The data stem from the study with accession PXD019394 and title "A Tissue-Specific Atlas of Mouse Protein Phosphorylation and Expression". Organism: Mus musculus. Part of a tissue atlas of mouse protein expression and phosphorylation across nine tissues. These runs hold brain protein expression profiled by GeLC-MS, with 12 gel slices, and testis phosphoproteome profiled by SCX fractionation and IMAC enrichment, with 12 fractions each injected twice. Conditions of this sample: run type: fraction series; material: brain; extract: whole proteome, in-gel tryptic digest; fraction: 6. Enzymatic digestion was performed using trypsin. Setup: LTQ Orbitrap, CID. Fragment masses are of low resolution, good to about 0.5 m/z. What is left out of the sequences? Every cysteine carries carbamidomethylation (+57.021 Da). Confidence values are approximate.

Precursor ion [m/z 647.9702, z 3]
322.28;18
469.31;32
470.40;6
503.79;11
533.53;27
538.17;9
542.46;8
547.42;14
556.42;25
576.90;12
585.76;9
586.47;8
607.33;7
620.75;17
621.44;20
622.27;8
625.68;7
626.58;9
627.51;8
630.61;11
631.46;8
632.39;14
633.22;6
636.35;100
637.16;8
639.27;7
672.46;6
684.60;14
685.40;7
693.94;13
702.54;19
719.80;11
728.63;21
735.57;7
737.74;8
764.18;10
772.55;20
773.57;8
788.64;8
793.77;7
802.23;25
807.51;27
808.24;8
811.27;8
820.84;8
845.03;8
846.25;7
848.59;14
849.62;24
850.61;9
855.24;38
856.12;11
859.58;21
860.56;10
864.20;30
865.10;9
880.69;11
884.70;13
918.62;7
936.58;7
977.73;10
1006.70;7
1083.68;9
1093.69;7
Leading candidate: SQSLTNAFSFSESSFFR
P(correct): 99%
Alternative assignments: none found
Formula: C87H124N22O29
Monoisotopic mass: 1940.8905 Da
Mass error: -0.9 ppm
Share of listed intensity explained: 49%
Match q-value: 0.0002
From protein: Synapsin-2 (Syn2, Q64332)
Precursor neutral mass: 1940.889 Da
Stretches of unproven order: S1-Q2, T5-A7, E12-S13
Fragment assignments:
322.28;18 y2 or y5(2+)
469.31;32 unknown
470.40;6 unknown
503.79;11 y8(2+)
533.53;27 b10-18(2+)
538.17;9 unknown
542.46;8 b10(2+)
547.42;14 y9(2+)
556.42;25 y4
576.90;12 b11-18(2+)
585.76;9 unknown
586.47;8 unknown
607.33;7 unknown
620.75;17 unknown
621.44;20 unknown
622.27;8 unknown
625.68;7 unknown
626.58;9 unknown
627.51;8 unknown
630.61;11 unknown
631.46;8 unknown
632.39;14 unknown
633.22;6 unknown
636.35;100 unknown
637.16;8 unknown
639.27;7 unknown
672.46;6 unknown
684.60;14 unknown
685.40;7 unknown
693.94;13 b13(2+)
702.54;19 b7
719.80;11 unknown
728.63;21 b14-18(2+)
735.57;7 unknown
737.74;8 b14(2+)
764.18;10 y13(2+)
772.55;20 y6
773.57;8 y6 isotope
788.64;8 unknown
793.77;7 unknown
802.23;25 b15-18(2+)
807.51;27 unknown
808.24;8 unknown
811.27;8 b15(2+)
820.84;8 y14(2+)
845.03;8 unknown
846.25;7 unknown
848.59;14 unknown
849.62;24 b8
850.61;9 b8 isotope
855.24;38 y15-18(2+)
856.12;11 unknown
859.58;21 y7
860.56;10 y7 isotope
864.20;30 y15(2+)
865.10;9 unknown
880.69;11 unknown
884.70;13 b16(2+)
918.62;7 b9-18
936.58;7 b9
977.73;10 unknown
1006.70;7 y8
1083.68;9 b10
1093.69;7 y9